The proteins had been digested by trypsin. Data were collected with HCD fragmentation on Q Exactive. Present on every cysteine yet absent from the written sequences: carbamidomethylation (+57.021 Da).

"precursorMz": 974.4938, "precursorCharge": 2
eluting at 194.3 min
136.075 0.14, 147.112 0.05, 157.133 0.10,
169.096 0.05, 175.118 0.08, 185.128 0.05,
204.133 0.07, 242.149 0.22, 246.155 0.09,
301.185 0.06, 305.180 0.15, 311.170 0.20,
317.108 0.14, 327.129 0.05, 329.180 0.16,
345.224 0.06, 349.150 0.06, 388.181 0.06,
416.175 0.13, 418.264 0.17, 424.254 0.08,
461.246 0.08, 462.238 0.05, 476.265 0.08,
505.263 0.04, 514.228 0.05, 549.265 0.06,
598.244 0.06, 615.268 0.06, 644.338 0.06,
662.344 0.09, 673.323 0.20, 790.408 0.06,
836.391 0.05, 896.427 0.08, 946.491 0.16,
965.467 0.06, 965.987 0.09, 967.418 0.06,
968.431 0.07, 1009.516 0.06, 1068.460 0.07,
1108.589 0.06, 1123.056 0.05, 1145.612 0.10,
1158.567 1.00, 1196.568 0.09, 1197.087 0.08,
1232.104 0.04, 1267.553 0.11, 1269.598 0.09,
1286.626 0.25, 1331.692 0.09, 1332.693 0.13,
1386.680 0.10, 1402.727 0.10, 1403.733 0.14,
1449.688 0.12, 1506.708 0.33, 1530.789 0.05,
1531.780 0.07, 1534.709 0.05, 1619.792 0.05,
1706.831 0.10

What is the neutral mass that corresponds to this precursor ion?
1946.973 Da, found by subtracting 1.00728 from the m/z and multiplying the difference by 2.

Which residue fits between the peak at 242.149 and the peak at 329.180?
Spacing 87.031 -> serine (S), residue mass 87.032.

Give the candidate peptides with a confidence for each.
1. LQSIGYQPDGNLWMVAR	99%

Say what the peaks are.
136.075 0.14 [immonium Y], 147.112 0.05 [none], 157.133 0.10 [none],
169.096 0.05 [none], 175.118 0.08 [y1], 185.128 0.05 [none],
204.133 0.07 [none], 242.149 0.22 [b2], 246.155 0.09 [y2],
301.185 0.06 [a3], 305.180 0.15 [none], 311.170 0.20 [b3-H2O],
317.108 0.14 [none], 327.129 0.05 [none], 329.180 0.16 [b3],
345.224 0.06 [y3], 349.150 0.06 [internal GYQ], 388.181 0.06 [none],
416.175 0.13 [none], 418.264 0.17 [none], 424.254 0.08 [b4-H2O],
461.246 0.08 [none], 462.238 0.05 [none], 476.265 0.08 [y4],
505.263 0.04 [none], 514.228 0.05 [none], 549.265 0.06 [none],
598.244 0.06 [none], 615.268 0.06 [none], 644.338 0.06 [b6-H2O],
662.344 0.09 [b6], 673.323 0.20 [none], 790.408 0.06 [b7],
836.391 0.05 [none], 896.427 0.08 [none], 946.491 0.16 [y8],
965.467 0.06 [none], 965.987 0.09 [none], 967.418 0.06 [none],
968.431 0.07 [none], 1009.516 0.06 [none], 1068.460 0.07 [none],
1108.589 0.06 [none], 1123.056 0.05 [none], 1145.612 0.10 [none],
1158.567 1.00 [y10], 1196.568 0.09 [none], 1197.087 0.08 [none],
1232.104 0.04 [none], 1267.553 0.11 [none], 1269.598 0.09 [b12-NH3],
1286.626 0.25 [b12], 1331.692 0.09 [none], 1332.693 0.13 [none],
1386.680 0.10 [none], 1402.727 0.10 [none], 1403.733 0.14 [none],
1449.688 0.12 [y12], 1506.708 0.33 [y13], 1530.789 0.05 [none],
1531.780 0.07 [none], 1534.709 0.05 [none], 1619.792 0.05 [y14],
1706.831 0.10 [y15]
Probably co-isolated: ALGGHFQGQLVYDPAVAQTSEWADMTK, 3+, precursor 974.14. Ions: y1 147.11, b2 185.13, b9 896.43, y8 967.42, b10 1009.52, y9 1068.46, b11 1108.59, y11 1267.55, b13 1386.68, y14 1534.71